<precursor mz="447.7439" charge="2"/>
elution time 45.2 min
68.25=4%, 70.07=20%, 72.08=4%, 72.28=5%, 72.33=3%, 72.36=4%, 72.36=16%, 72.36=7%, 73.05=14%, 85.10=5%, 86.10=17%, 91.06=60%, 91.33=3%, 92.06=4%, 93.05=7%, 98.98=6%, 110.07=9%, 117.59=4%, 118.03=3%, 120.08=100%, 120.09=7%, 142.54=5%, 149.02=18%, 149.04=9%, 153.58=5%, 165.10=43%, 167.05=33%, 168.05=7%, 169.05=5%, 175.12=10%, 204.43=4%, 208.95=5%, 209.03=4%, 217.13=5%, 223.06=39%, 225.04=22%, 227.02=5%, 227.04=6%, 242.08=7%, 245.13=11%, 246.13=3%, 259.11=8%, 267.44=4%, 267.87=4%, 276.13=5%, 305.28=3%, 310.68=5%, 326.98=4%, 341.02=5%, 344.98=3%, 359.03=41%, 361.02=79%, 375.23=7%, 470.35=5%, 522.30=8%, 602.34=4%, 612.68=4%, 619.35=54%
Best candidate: FQPFLSR
Confidence: good, 95%
Monoisotopic mass: 893.4759 Da | Precursor mass error: -3.0 ppm | Intensity explained: 30% | Protein's organism: Nitrospira moscoviensis | Order not fixed by the main ion series: F1-Q2, L5-S6
Ions assigned: P immonium 70.07 | L/I immonium 86.10 | F immonium 120.08 | y1 175.12 | y2-NH3 245.13 | b2-NH3 259.11 | b2 276.13 | y3 375.23 | y4 522.30 | y5 619.35

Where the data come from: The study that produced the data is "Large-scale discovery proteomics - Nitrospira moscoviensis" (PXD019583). Sample organism: Nitrospira moscoviensis. Experimental condition: run type: fraction series; strain: M-1; genome: NZ_CP011801.1; material: cells; medium: NOB mineral salts medium with nitrite; setting: membrane bioreactor, steady state; extract: soluble protein fraction, high pH reversed-phase fractionated; fraction: high pH fraction 7. The enzyme used for digestion was trypsin. Run on Q Exactive.